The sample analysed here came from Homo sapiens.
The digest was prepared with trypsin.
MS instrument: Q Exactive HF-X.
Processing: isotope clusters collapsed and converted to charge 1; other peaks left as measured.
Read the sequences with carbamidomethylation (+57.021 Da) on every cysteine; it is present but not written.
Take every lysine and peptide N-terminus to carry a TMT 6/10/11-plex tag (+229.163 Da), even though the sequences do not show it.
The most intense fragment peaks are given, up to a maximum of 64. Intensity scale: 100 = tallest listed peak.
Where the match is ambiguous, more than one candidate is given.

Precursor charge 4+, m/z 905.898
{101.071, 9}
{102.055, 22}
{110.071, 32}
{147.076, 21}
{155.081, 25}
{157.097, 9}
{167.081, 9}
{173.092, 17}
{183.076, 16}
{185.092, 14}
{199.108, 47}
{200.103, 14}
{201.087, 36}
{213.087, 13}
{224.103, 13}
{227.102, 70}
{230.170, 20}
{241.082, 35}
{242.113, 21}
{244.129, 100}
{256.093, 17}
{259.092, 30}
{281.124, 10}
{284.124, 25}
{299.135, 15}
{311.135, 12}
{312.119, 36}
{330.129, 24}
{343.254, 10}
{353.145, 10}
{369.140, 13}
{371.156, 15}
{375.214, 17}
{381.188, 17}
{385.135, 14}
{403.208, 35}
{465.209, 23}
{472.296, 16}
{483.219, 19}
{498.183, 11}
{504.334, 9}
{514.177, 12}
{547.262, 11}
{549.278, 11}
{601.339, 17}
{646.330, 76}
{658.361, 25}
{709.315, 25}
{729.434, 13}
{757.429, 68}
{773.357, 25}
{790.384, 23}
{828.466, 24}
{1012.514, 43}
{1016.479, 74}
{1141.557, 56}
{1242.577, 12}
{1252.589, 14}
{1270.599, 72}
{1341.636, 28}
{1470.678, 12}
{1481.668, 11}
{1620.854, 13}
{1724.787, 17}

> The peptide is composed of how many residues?
It contains 33 residues.

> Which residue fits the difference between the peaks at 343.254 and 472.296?
The gap comes to 129.042. The residue that fits is glutamate (E), residue mass 129.043.

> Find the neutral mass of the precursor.
3619.563 Da; that is (m/z − 1.00728) times 4.

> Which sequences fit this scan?
LEEGVAS[Phospho]DEEAEEAQPGSGPSPEPEGSPPAHPQ [confident]

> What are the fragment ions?
Imm-Q at 101.071; Imm-E at 102.055; Imm-H at 110.071; y_1+ at 147.076; int PG at 155.081; int GV at 157.097; int PS-H2O at 167.081; int EA-CO at 173.092; int EA-H2O at 183.076; int PS at 185.092; int AQ at 200.103; int EA at 201.087; int PGS-H2O at 224.103; y_2-NH3+ at 227.102; cleaved tag at 230.170; int EE-H2O at 241.082; int PGS at 242.113; y_2+ at 244.129; int EE at 259.092; int PEG at 284.124; int PGSG at 299.135; int EEA-H2O at 312.119; int EEA at 330.129; b_1+ at 343.254; int PEGS at 371.156; y_3+ at 381.188; int PPAH at 403.208; b_2+ at 472.296; int PGSGPS at 483.219; y_5+ at 549.278; b_3+ at 601.339; y_6+ at 646.330; b_4+ at 658.361; a_5+ at 729.434; b_5+ at 757.429; y_8-NH3+ at 773.357; y_8+ at 790.384; b_6+ at 828.466; b_8-H3PO4+ at 1012.514; y_10+ at 1016.479; b_9-H3PO4+ at 1141.557; y_12+ at 1242.577; b_10-H3PO4+ at 1270.599; b_11-H3PO4+ at 1341.636; b_12-H3PO4+ at 1470.678; y_18+ at 1724.787

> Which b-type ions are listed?
b1, b2, b3, b4, b5 and b6.

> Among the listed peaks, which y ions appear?
y1, y2, y3, y5, y6, y8, y10, y12 and y18.